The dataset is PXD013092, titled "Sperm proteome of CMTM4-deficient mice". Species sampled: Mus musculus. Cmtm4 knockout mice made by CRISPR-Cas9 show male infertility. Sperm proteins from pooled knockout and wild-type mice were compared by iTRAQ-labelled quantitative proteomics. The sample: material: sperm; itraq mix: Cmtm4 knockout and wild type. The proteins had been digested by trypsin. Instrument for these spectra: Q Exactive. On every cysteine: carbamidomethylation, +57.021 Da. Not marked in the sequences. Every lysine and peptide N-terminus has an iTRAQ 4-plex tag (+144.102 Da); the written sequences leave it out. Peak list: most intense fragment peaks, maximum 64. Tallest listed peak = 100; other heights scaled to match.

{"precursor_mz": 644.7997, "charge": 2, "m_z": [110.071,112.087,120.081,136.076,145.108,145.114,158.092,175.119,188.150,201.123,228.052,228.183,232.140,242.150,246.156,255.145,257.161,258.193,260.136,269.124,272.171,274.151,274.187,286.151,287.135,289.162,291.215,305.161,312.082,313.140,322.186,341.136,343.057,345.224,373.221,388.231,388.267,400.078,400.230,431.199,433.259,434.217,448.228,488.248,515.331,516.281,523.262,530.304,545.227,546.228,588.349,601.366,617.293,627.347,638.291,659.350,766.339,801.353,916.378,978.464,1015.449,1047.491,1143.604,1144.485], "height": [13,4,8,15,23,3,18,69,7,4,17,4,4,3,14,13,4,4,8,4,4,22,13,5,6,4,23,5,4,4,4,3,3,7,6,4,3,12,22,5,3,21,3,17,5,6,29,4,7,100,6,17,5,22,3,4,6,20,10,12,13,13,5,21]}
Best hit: EVDYDSNFR
Reliability: near certain, 99%
Close rivals: none in contention
Formula: C53[13C]3H81N14[15N]O20; Calculated mass: 1287.5853 Da; Explained intensity: 39%; Bonds covered: 7 of 8; Precursor neutral mass: 1287.585 Da; Order taken from the database: S6-N7
Assigned peaks: y1 = 175.119 | y2 = 322.186 | y4 = 523.262 | y5 = 638.291 | y6 = 801.353 | y7 = 916.378 | y8 = 1015.449 | b1 = 274.151 | b2 = 373.221 | b3 = 488.248 | b5 = 766.339 | y1-NH3 = 158.092 | y2-NH3 = 305.161 | a1 = 246.156 | a2 = 345.224 | immonium R-NH3 = 112.087 | immonium F = 120.081 | immonium Y = 136.076 | tag ion = 145.108